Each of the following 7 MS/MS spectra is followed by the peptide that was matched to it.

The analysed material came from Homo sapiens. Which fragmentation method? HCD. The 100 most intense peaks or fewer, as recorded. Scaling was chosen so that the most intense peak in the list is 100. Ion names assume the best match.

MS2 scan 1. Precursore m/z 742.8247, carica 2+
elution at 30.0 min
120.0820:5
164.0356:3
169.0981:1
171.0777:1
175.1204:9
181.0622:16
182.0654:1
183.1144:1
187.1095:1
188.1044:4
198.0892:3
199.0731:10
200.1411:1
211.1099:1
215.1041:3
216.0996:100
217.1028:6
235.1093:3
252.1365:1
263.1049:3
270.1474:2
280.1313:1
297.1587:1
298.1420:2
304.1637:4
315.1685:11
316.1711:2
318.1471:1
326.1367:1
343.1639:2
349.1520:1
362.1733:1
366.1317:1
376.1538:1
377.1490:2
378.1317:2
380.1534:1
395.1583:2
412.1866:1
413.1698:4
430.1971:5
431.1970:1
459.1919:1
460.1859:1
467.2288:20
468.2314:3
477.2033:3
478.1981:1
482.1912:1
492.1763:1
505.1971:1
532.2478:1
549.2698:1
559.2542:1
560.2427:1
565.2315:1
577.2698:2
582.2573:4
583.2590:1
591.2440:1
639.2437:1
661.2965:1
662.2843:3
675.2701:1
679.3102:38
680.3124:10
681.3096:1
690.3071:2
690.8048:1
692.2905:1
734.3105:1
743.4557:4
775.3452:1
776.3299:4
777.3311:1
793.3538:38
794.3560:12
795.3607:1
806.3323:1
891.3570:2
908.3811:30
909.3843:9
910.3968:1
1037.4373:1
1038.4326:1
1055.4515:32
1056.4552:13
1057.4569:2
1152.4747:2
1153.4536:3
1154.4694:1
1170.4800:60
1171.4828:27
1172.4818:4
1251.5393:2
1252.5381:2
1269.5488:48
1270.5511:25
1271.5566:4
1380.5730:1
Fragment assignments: 175.12 y1, 304.16 y2, 467.23 y3, 582.26 y4, 679.31 y5, 793.35 y6, 908.38 y7, 1055.45 y8, 1170.48 y9, 1269.55 y10, 216.10 b2, 315.17 b3, 430.20 b4, 577.27 b5, 692.29 b6, 806.33 b7, 565.23 y4-NH3, 661.30 y5-H2O, 662.28 y5-NH3, 775.35 y6-H2O, 776.33 y6-NH3, 891.36 y7-NH3, 1037.44 y8-H2O, 1152.47 y9-H2O, 1153.45 y9-NH3, 1251.54 y10-H2O, 1380.57 y11-NH3, 690.31 y11-H2O 2+, 198.09 b2-H2O, 199.07 b2-NH3, 297.16 b3-H2O, 298.14 b3-NH3, 412.19 b4-H2O, 413.17 b4-NH3, 559.25 b5-H2O, 560.24 b5-NH3, 675.27 b6-NH3, 188.10 a2, 549.27 a5, 734.31 precursor-NH3 2+, 187.11 int. VD-CO, 215.10 int. VD, 235.11 int. DF-CO, 263.10 int. DF, 343.16 int. QVD, 362.17 int. VDF, 376.15 int. PDY, 377.15 int. FDN, 378.13 int. DFD, 477.20 int. VDFD, 492.18 int. DFDN, 505.20 int. PDYE, 120.08 imm(F), 217.10 b2 M+1, 316.17 b3 M+1, 431.20 b4 M+1, 468.23 y3 M+1, 583.26 y4 M+1, 680.31 y5 M+1, 681.31 y5 M+2, 690.80 y11-H2O 2+ M+1, 777.33 y6-NH3 M+1, 794.36 y6 M+1, 795.36 y6 M+2, 909.38 y7 M+1, 1038.43 y8-H2O M+1, 1056.46 y8 M+1, 1057.46 y8 M+2, 1171.48 y9 M+1, 1172.48 y9 M+2, 1252.54 y10-H2O M+1, 1270.55 y10 M+1, 1271.56 y10 M+2
Match: SQVDFDNPDYER [very strong]

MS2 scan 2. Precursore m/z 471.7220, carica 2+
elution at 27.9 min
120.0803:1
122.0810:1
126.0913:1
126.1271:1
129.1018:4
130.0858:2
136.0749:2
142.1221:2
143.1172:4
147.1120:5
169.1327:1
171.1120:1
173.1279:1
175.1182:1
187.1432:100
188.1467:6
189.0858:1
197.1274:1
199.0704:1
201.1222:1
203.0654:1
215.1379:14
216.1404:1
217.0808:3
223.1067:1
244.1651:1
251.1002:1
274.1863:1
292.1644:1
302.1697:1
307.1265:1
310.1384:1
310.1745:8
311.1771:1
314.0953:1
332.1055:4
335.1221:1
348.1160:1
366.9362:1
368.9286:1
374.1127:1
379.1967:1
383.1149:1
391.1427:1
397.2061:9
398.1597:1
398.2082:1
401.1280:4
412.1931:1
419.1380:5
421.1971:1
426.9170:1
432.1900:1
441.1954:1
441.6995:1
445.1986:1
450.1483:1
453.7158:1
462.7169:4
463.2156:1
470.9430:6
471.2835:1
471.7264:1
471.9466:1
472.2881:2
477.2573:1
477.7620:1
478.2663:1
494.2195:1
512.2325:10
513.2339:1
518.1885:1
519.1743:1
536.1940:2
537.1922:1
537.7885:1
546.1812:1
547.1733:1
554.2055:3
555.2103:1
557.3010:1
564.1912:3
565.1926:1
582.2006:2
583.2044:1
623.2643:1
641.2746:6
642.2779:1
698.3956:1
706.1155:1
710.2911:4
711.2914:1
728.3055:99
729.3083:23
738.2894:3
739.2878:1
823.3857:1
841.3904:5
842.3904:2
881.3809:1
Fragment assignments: 147.11 y1, 310.17 y2, 397.21 y3, 512.23 y4, 641.27 y5, 728.31 y6, 841.39 y7, 421.20 y7 2+, 215.14 b2, 302.17 b3, 129.10 y1-H2O, 130.09 y1-NH3, 292.16 y2-H2O, 379.20 y3-H2O, 494.22 y4-H2O, 623.26 y5-H2O, 710.29 y6-H2O, 823.39 y7-H2O, 412.19 y7-H2O 2+, 197.13 b2-H2O, 187.14 a2, 462.72 precursor-H2O 2+, 173.13 int. LS-CO, 189.09 int. SE-CO, 199.07 int. SE-H2O, 201.12 int. LS, 203.07 int. DS, 217.08 int. SE, 223.11 int. SY-CO, 251.10 int. SY, 314.10 int. SED-H2O, 332.11 int. SED, 419.14 int. SEDS, 136.07 imm(Y), 188.15 a2 M+1, 216.14 b2 M+1, 311.18 y2 M+1, 398.21 y3 M+1, 463.22 precursor-H2O 2+ M+1, 513.23 y4 M+1, 642.28 y5 M+1, 711.29 y6-H2O M+1, 729.31 y6 M+1, 842.39 y7 M+1
Match: TLSEDSYK [very strong]

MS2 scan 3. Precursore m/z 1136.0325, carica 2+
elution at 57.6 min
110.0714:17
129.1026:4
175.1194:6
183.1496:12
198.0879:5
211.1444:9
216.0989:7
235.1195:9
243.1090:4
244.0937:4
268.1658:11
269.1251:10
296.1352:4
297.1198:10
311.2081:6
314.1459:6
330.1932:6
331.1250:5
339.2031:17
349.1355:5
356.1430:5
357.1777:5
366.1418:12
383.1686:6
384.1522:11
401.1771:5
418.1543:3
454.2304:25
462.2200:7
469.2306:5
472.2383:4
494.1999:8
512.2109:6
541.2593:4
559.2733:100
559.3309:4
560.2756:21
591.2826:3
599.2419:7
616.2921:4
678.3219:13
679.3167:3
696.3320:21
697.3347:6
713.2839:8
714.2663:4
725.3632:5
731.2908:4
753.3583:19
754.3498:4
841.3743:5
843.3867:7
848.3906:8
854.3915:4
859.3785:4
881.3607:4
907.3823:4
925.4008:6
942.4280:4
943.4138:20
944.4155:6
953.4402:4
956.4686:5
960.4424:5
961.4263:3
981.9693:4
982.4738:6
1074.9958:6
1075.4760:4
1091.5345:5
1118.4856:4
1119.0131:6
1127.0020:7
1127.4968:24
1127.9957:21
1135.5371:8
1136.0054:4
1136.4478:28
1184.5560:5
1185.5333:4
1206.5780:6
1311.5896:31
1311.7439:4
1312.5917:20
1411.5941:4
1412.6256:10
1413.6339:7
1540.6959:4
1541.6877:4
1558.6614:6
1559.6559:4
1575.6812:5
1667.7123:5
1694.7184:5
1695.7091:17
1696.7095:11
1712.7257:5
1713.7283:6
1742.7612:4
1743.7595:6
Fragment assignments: 349.14 y4, 462.22 y5, 559.27 y6, 696.33 y7, 843.39 y8, 243.11 b3, 314.15 b4, 401.18 b5, 731.29 b8, 859.38 b9, 960.44 b10, 331.13 y4-H2O, 541.26 y6-H2O, 678.32 y7-H2O, 296.14 b4-H2O, 297.12 b4-NH3, 383.17 b5-H2O, 384.15 b5-NH3, 512.21 b6-NH3, 599.24 b7-NH3, 713.28 b8-H2O, 714.27 b8-NH3, 841.37 b9-H2O, 942.43 b10-H2O, 943.41 b10-NH3, 848.39 b16-NH3 2+, 953.44 b18-NH3 2+, 981.97 b19-NH3 2+, 1075.00 b21-NH3 2+, 183.15 int. PL-CO, 198.09 int. SQ-H2O, 211.14 int. PL, 216.10 int. SQ, 235.12 int. HP, 244.09 int. GAD, 268.17 int. PLG, 339.20 int. PLGA, 356.14 int. PEE, 357.18 int. LGAD, 418.15 int. SQSD, 454.23 int. PLGAD, 469.23 int. PEEL, 753.36 int. PEELFH, 110.07 imm(H), 560.28 y6 M+1, 697.33 y7 M+1, 944.42 b10-NH3 M+1, 982.47 b19-NH3 2+ M+1
Match: QGGASQSDKTPEELFHPLGADS [very strong]

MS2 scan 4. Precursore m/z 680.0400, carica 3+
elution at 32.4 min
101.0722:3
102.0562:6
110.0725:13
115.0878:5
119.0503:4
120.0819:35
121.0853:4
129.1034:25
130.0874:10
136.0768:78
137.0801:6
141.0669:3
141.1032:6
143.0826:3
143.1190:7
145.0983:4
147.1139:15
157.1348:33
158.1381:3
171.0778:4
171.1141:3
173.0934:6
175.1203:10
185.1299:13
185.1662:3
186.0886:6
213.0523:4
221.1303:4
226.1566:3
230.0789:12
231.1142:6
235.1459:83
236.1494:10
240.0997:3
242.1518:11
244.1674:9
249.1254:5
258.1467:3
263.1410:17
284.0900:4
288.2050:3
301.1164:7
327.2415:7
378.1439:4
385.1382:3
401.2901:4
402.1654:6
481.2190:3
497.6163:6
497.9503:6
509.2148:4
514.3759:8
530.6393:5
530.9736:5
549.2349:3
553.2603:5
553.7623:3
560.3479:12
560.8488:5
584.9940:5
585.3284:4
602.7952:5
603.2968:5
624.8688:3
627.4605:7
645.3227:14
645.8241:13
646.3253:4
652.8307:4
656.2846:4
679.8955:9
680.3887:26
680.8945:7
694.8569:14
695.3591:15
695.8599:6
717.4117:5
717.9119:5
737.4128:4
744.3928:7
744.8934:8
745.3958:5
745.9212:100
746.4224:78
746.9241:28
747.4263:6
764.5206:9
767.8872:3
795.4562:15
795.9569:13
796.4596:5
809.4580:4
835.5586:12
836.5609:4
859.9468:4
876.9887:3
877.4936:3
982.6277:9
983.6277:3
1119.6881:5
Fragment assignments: 175.12 y1, 288.21 y2, 401.29 y3, 514.38 y4, 627.46 y5, 764.52 y6, 835.56 y7, 982.63 y8, 1119.69 y9, 560.35 y9 2+, 624.87 y10 2+, 717.41 y12 2+, 745.92 y13 2+, 795.46 y14 2+, 530.64 y14 3+, 876.99 y15 2+, 584.99 y15 3+, 737.41 y13-NH3 2+, 102.06 a1, 101.07 imm(Q), 110.07 imm(H), 120.08 imm(F), 136.08 imm(Y), 121.09 imm(F) M+1, 137.08 imm(Y) M+1, 530.97 y14 3+ M+1, 560.85 y9 2+ M+1, 585.33 y15 3+ M+1, 717.91 y12 2+ M+1, 746.42 y13 2+ M+1, 746.92 y13 2+ M+2, 747.43 y13 2+ M+3, 795.96 y14 2+ M+1, 796.46 y14 2+ M+2, 836.56 y7 M+1, 877.49 y15 2+ M+1, 983.63 y8 M+1
Match: [Acetyl]-SRYVGGQEHFAHLLILR [very strong]

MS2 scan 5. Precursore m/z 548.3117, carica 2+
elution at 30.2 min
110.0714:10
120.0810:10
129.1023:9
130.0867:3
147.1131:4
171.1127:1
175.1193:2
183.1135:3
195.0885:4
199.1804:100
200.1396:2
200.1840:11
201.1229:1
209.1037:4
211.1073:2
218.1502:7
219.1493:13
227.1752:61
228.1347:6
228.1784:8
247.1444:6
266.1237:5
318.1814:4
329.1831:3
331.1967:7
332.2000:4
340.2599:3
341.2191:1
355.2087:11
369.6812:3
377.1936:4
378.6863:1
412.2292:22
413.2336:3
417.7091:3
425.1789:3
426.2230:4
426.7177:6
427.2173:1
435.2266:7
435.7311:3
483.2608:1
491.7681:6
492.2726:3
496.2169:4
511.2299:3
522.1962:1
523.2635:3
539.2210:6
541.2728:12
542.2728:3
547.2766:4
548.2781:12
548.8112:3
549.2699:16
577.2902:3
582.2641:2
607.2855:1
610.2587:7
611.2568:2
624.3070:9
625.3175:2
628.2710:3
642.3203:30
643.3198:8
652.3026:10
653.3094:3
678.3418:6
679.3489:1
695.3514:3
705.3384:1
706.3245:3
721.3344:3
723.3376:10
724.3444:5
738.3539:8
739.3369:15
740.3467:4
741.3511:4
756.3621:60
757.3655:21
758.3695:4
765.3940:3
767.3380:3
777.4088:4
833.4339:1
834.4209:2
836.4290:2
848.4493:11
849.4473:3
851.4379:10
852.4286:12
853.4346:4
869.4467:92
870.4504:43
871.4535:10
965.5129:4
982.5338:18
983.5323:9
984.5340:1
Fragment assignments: 147.11 y1, 218.15 y2, 355.21 y3, 412.23 y4, 541.27 y5, 642.32 y6, 756.36 y7, 378.69 y7 2+, 869.45 y8, 435.23 y8 2+, 982.53 y9, 491.77 y9 2+, 227.18 b2, 340.26 b3, 129.10 y1-H2O, 130.09 y1-NH3, 200.14 y2-H2O, 201.12 y2-NH3, 523.26 y5-H2O, 624.31 y6-H2O, 738.35 y7-H2O, 739.34 y7-NH3, 369.68 y7-H2O 2+, 851.44 y8-H2O, 852.43 y8-NH3, 426.22 y8-H2O 2+, 426.72 y8-NH3 2+, 965.51 y9-NH3, 483.26 y9-NH3 2+, 199.18 a2, 195.09 int. GH, 209.10 int. HA, 228.13 int. LN, 266.12 int. GHA, 329.18 int. LNT, 341.22 int. LLN, 425.18 int. TEGH, 110.07 imm(H), 200.18 a2 M+1, 228.18 b2 M+1, 413.23 y4 M+1, 427.22 y8-NH3 2+ M+1, 435.73 y8 2+ M+1, 492.27 y9 2+ M+1, 542.27 y5 M+1, 643.32 y6 M+1, 740.35 y7-NH3 M+1, 741.35 y7-NH3 M+2, 757.37 y7 M+1, 758.37 y7 M+2, 853.43 y8-NH3 M+1, 870.45 y8 M+1, 871.45 y8 M+2, 983.53 y9 M+1, 984.53 y9 M+2
Match: ILLNTEGHAK [very strong]

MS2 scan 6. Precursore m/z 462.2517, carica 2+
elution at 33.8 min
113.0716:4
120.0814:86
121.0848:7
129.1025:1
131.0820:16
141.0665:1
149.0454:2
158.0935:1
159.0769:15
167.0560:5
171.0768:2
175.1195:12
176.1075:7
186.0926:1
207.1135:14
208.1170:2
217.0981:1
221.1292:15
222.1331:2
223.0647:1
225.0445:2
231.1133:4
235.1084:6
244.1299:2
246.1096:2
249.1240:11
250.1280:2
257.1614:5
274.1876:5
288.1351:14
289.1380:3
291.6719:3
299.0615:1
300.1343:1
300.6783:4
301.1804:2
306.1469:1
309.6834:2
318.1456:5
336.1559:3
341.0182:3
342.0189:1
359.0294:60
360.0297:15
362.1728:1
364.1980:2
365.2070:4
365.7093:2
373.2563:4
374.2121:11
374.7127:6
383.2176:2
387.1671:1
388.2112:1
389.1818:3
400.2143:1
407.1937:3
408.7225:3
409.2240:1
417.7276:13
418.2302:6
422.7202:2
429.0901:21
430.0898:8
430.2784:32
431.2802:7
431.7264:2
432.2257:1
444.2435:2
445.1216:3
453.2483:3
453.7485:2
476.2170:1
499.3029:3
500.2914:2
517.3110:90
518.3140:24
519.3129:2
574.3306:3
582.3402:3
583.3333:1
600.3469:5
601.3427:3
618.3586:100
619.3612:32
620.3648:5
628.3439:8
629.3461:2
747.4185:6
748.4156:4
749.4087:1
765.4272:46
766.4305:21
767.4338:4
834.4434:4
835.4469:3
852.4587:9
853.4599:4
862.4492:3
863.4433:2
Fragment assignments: 175.12 y1, 274.19 y2, 373.26 y3, 430.28 y4, 517.31 y5, 618.36 y6, 309.68 y6 2+, 765.43 y7, 383.22 y7 2+, 852.46 y8, 159.08 b2, 306.15 b3, 407.19 b4, 158.09 y1-NH3, 257.16 y2-NH3, 499.30 y5-H2O, 600.35 y6-H2O, 300.68 y6-H2O 2+, 747.42 y7-H2O, 374.21 y7-H2O 2+, 834.44 y8-H2O, 417.73 y8-H2O 2+, 141.07 b2-H2O, 288.14 b3-H2O, 389.18 b4-H2O, 476.22 b5-H2O, 131.08 a2, 453.25 precursor-H2O 2+, 207.11 int. SF-CO, 217.10 int. SF-H2O, 221.13 int. FT-CO, 231.11 int. FT-H2O, 235.11 int. SF, 244.13 int. SGV, 246.11 int. TSG, 249.12 int. FT, 318.15 int. SFT-H2O, 336.16 int. SFT, 120.08 imm(F), 121.08 imm(F) M+1, 208.12 int. SF-CO M+1, 222.13 int. FT-CO M+1, 250.13 int. FT M+1, 289.14 b3-H2O M+1, 301.18 y6-H2O 2+ M+1, 374.71 y7-H2O 2+ M+1, 418.23 y8-H2O 2+ M+1, 431.28 y4 M+1, 453.75 precursor-H2O 2+ M+1, 518.31 y5 M+1, 519.31 y5 M+2, 619.36 y6 M+1, 620.36 y6 M+2, 748.42 y7-H2O M+1, 766.43 y7 M+1, 767.43 y7 M+2, 835.45 y8-H2O M+1, 853.46 y8 M+1
Match: ASFTSGVVR [very strong]

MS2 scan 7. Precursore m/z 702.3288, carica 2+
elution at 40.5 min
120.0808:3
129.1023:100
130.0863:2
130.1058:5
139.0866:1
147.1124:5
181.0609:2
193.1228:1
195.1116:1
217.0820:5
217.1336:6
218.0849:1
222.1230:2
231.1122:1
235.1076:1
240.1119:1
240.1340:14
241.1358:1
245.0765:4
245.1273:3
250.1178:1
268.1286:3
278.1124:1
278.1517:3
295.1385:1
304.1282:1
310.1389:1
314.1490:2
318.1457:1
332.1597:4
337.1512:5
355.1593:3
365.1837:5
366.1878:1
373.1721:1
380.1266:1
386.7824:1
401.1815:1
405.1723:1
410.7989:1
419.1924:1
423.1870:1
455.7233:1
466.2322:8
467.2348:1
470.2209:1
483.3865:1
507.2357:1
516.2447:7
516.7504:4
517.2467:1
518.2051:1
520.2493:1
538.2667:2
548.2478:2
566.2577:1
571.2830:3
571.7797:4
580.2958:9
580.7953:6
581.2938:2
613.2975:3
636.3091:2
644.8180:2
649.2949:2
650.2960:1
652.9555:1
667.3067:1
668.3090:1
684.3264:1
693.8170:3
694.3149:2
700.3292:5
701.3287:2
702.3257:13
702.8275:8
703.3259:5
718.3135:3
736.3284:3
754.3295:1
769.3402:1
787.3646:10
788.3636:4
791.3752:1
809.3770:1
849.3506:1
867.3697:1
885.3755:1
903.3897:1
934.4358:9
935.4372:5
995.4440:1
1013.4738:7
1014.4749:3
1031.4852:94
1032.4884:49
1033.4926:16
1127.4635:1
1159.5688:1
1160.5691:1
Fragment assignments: 147.11 y1, 278.15 y2, 365.18 y3, 466.23 y4, 613.30 y5, 700.33 y6, 787.36 y7, 934.44 y8, 1031.49 y9, 516.24 y9 2+, 1159.57 y10, 580.30 y10 2+, 644.82 y11 2+, 245.08 b2, 373.17 b3, 470.22 b4, 520.25 b9 2+, 129.10 y1-H2O, 130.09 y1-NH3, 769.34 y7-H2O, 1013.47 y9-H2O, 507.24 y9-H2O 2+, 571.28 y10-H2O 2+, 571.78 y10-NH3 2+, 636.31 y11-NH3 2+, 355.16 b3-H2O, 217.08 a2, 693.82 precursor-NH3 2+, 702.33 precursor 2+, 217.13 int. PF-CO, 235.11 int. FS, 245.13 int. PF, 314.15 int. PFS-H2O, 332.16 int. PFS, 419.19 int. PFSS, 423.19 int. SSFT, 566.26 int. PFSSF, 667.31 int. PFSSFT, 120.08 imm(F), 130.11 y1-H2O M+1, 218.08 a2 M+1, 366.19 y3 M+1, 467.23 y4 M+1, 516.75 y9 2+ M+1, 580.80 y10 2+ M+1, 581.29 y10 2+ M+2, 668.31 int. PFSSFT M+1, 694.31 precursor-NH3 2+ M+1, 701.33 y6 M+1, 702.83 precursor 2+ M+1, 703.33 precursor 2+ M+2, 788.36 y7 M+1, 935.44 y8 M+1, 1014.47 y9-H2O M+1, 1032.49 y9 M+1, 1033.49 y9 M+2, 1160.57 y10 M+1
Match: DEKPFSSFTSMK [very strong]